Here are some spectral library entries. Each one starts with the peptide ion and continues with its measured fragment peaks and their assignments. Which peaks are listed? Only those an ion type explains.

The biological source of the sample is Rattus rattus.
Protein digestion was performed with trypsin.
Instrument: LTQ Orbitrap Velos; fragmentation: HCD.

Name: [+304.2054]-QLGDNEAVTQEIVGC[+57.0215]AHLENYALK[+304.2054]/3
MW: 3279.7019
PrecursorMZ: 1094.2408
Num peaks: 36
101.071 38 immonium Q
110.071 480 immonium H
133.044 34 immonium C(cam)
136.076 49 immonium Y
287.098 34 internal GDN
305.208 110 tag ion
315.129 56 internal NEA
322.186 53 internal AHL
349.151 42 internal NYA
359.156 213 internal TQE
362.184 66 internal HLE-H2O
369.135 45 internal C[+57.0215]AH
371.192 39 internal QEI
380.191 30 internal HLE
389.146 39 internal ENY-H2O
405.273 140 a1
407.159 30 internal ENY
426.155 82 internal GC[+57.0215]AH
433.268 999 b1
451.315 378 y1
472.241 46 internal TQEI
518.359 80 a2
546.353 263 b2
564.399 131 y2
603.377 79 b3
635.434 116 y3
718.402 238 b4
798.497 47 y4
832.441 147 b5
933.484 39 a6
961.487 290 b6
1015.483 39 b7-NH3
1032.524 436 b7
1041.585 43 y6
1131.594 173 b8
1154.670 35 y7
ID confidence: very strong, 99%

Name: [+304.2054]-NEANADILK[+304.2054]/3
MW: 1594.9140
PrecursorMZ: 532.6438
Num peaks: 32
102.055 65 immonium E
158.092 77 internal AN-CO
186.087 218 internal AN
187.071 28 internal AD
201.124 128 internal DI-CO
229.118 37 internal DI
297.119 44 internal EAN-H2O
301.114 59 internal NAD
305.210 138 tag ion
315.129 23 internal EAN
391.258 56 a1
419.253 741 b1
451.315 999 y1
520.300 227 a2
548.295 968 b2
564.399 558 y2
591.337 81 a3
601.318 28 b3-H2O
602.305 41 b3-NH3
619.332 460 b3
677.487 64 y3
705.379 43 a4
715.363 21 b4-H2O
716.351 57 b4-NH3
733.375 386 b4
776.416 36 a5
792.507 34 y4
804.412 107 b5
901.425 20 b6-H2O
902.412 177 b6-NH3
919.438 782 b6
1032.521 52 b7
ID confidence: very strong, 99%